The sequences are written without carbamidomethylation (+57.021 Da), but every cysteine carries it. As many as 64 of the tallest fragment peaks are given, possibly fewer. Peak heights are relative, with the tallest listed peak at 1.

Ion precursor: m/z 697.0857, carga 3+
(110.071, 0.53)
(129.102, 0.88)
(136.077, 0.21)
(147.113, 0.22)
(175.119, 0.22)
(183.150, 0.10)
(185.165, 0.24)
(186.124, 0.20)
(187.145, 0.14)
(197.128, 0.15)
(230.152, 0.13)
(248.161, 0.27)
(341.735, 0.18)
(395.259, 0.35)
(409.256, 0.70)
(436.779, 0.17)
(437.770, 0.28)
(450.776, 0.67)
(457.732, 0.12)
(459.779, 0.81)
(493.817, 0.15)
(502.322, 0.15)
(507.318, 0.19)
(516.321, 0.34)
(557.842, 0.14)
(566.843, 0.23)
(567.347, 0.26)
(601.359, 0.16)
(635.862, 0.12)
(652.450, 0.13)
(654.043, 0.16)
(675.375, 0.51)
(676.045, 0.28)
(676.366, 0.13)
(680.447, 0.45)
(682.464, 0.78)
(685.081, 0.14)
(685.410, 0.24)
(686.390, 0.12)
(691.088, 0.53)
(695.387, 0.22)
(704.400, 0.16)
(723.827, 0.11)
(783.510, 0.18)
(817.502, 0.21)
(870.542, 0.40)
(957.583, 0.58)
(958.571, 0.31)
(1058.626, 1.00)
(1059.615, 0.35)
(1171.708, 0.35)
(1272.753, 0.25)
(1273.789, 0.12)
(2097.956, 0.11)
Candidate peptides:
#1 LSRLPLHTLTSSTPVVLVR [99%]
Modifications: none
Formula: C94H165N27O26
Matched intensity: 59%
Residues the ladder does not order: L1-L6, P14-V18
Labelled peaks: 110.07 -> imm(H) | 175.12 -> y1 | 197.13 -> internal PV | 341.74 -> y6 2+ | 409.26 -> b7 2+ | 450.78 -> b8-H2O 2+ | 459.78 -> b8 2+ | 507.32 -> b9-H2O 2+ | 516.32 -> b9 2+ | 557.84 -> b10-H2O 2+ | 566.84 -> b10 2+ | 567.35 -> b10 2+ M+1 | 601.36 -> b11-H2O 2+ | 652.45 -> a6 | 680.45 -> b6 | 682.46 -> y6 | 691.09 -> precursor-H2O 3+ | 704.40 -> b13 2+ | 783.51 -> y7 | 817.50 -> b7 | 870.54 -> y8 | 957.58 -> y9 | 1058.63 -> y10 | 1171.71 -> y11 | 1272.75 -> y12

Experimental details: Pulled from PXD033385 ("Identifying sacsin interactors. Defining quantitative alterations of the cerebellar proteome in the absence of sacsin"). Species in the dataset: Homo sapiens and Mus musculus. The sample: strain: C57BL/6; material: cerebellum; genotype: Sacs knockout; extract: whole tissue lysate (8 M urea); method: Orbitrap Exploris 480. Proteolysis was carried out with trypsin. Fragmentation used: HCD.